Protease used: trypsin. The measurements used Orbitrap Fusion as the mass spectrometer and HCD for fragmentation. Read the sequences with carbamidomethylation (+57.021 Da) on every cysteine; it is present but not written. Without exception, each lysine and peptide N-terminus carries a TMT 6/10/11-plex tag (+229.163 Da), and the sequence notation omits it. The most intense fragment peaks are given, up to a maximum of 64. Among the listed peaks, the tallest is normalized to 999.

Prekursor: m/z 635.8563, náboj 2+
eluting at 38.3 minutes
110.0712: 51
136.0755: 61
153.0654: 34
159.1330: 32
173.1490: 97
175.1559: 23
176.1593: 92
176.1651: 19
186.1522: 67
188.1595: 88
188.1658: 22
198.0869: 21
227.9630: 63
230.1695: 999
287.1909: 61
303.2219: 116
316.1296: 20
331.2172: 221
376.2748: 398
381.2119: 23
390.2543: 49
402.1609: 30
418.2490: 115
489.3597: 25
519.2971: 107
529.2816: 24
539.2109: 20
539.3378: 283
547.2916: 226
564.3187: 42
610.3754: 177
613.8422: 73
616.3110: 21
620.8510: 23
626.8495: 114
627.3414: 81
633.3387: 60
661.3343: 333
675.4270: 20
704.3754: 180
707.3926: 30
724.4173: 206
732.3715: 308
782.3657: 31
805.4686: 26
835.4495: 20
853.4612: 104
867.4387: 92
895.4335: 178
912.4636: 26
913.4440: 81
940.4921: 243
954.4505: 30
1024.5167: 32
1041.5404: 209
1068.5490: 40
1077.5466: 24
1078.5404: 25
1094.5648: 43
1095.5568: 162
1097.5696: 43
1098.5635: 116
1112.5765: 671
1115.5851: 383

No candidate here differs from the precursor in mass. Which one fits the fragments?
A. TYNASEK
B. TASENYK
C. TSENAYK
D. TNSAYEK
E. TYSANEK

It is C, TSENAYK. The matched b and y ions number 4 for A, 6 for B, 12 for C, 4 for D and 4 for E.

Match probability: 99%
Labelled peaks:
- 136.0755: imm(Y)
- 230.1695: intact tag
- 303.2219: a1
- 331.2172: b1
- 376.2748: y1
- 390.2543: a2
- 402.1609: int(SENA)
- 418.2490: b2
- 519.2971: a3
- 529.2816: b3-H2O
- 539.3378: y2
- 547.2916: b3
- 610.3754: y3
- 626.8495: p-H2O++
- 627.3414: p-NH3++
- 633.3387: a4
- 661.3343: b4
- 704.3754: a5
- 707.3926: y4-NH3
- 724.4173: y4
- 732.3715: b5
- 835.4495: y5-H2O
- 853.4612: y5
- 867.4387: a6
- 895.4335: b6
- 940.4921: y6